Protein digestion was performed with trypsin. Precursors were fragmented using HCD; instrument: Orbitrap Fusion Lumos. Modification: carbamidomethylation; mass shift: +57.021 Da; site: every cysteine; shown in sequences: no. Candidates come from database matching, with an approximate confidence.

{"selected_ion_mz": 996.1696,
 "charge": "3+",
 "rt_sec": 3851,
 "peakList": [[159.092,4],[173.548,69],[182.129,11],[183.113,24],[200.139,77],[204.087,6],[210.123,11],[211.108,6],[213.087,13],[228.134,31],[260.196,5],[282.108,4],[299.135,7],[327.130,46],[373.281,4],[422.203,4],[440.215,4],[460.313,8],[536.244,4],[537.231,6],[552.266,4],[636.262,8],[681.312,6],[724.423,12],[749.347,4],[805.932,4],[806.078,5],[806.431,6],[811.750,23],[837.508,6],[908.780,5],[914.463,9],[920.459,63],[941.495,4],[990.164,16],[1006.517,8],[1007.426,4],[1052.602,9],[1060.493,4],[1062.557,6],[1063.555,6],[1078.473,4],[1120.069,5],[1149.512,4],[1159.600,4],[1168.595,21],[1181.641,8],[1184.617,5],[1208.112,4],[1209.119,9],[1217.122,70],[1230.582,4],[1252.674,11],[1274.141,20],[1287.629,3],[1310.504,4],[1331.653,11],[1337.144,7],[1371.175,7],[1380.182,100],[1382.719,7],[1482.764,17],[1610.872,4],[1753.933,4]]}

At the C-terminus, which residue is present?
K = lysine.

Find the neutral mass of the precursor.
The value is 2985.487 Da, the product of (m/z − 1.00728) and 3.

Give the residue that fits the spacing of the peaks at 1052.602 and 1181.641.
A residue mass of 129.043, that of glutamate (E), matches the observed gap of 129.039.

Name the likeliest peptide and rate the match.
* QVPDNPPDLEEAAKTEAENTITYSLLK, high

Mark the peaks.
200.139 [a2], 210.123 [b2-H2O], 211.108 [b2-NH3], 213.087 [int(PD)], 228.134 [b2], 260.196 [y2], 327.130 [int(PDN)], 373.281 [y3], 422.203 [b4-H2O], 440.215 [b4], 460.313 [y4], 536.244 [b5-H2O], 537.231 [b5-NH3], 552.266 [int(PPDLE)], 636.262 [int(PDNPPD)], 681.312 [int(PPDLEE)], 724.423 [y6], 805.932 [y14^2], 806.431 [y14^2 M+1], 837.508 [y7], 920.459 [y25^3], 941.495 [y17^2], 990.164 [prec-H2O^3], 1052.602 [y9], 1062.557 [y19^2], 1120.069 [y20^2], 1159.600 [y21-H2O^2], 1168.595 [y21^2], 1181.641 [y10], 1208.112 [y22-H2O^2], 1217.122 [y22^2], 1252.674 [y11], 1274.141 [y23^2], 1331.653 [y24^2], 1371.175 [y25-H2O^2], 1380.182 [y25^2], 1482.764 [y13], 1610.872 [y14]